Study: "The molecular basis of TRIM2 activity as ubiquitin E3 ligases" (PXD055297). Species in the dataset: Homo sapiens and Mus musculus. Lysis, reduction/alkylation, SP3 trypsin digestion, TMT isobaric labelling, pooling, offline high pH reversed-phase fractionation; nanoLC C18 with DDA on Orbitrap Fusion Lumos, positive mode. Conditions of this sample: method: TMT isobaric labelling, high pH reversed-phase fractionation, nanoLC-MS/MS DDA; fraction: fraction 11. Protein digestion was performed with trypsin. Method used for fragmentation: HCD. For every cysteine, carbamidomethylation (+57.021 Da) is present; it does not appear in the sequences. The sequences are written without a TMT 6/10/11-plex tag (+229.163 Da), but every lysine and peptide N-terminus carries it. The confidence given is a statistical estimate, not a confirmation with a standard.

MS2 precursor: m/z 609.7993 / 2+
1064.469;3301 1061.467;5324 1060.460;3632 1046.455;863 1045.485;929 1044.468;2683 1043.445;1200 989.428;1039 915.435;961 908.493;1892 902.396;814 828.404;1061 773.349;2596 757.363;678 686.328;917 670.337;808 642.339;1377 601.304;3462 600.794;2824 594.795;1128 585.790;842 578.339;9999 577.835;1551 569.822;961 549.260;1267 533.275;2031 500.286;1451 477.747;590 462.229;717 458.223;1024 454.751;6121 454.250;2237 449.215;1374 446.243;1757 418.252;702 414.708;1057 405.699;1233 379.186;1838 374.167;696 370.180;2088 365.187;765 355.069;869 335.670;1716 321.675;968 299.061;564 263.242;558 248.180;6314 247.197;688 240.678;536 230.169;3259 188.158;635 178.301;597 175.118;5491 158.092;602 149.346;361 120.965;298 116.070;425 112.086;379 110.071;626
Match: SESHSASER
Posterior probability: 99%
Other contenders: n/a
Mods: only the fixed ones
Precursor mass error: +0.1 ppm
Explained intensity: 41%
Assignments:
1064.469;3301(?) 1061.467;5324(?) 1060.460;3632(?) 1046.455;863(?) 1045.485;929(?) 1044.468;2683(b8) 1043.445;1200(?) 989.428;1039(?) 915.435;961(b7) 908.493;1892(?) 902.396;814(y8) 828.404;1061(b6) 773.349;2596(y7) 757.363;678(b5) 686.328;917(y6) 670.337;808(b4) 642.339;1377(a4) 601.304;3462(?) 600.794;2824(precursor-H2O^2) 594.795;1128(?) 585.790;842(?) 578.339;9999(?) 577.835;1551(?) 569.822;961(?) 549.260;1267(y5) 533.275;2031(b3) 500.286;1451(?) 477.747;590(?) 462.229;717(y4) 458.223;1024(b7^2) 454.751;6121(?) 454.250;2237(?) 449.215;1374(b7-H2O^2) 446.243;1757(b2) 418.252;702(a2) 414.708;1057(b6^2) 405.699;1233(b6-H2O^2) 379.186;1838(b5^2) 374.167;696(y3-NH3) 370.180;2088(b5-H2O^2) 365.187;765(?) 355.069;869(?) 335.670;1716(b4^2) 321.675;968(?) 299.061;564(?) 263.242;558(?) 248.180;6314(?) 247.197;688(?) 240.678;536(?) 230.169;3259(whole tag) 188.158;635(?) 178.301;597(?) 175.118;5491(y1) 158.092;602(y1-NH3) 149.346;361(?) 120.965;298(?) 116.070;425(?) 112.086;379(R-NH3 immonium) 110.071;626(H immonium)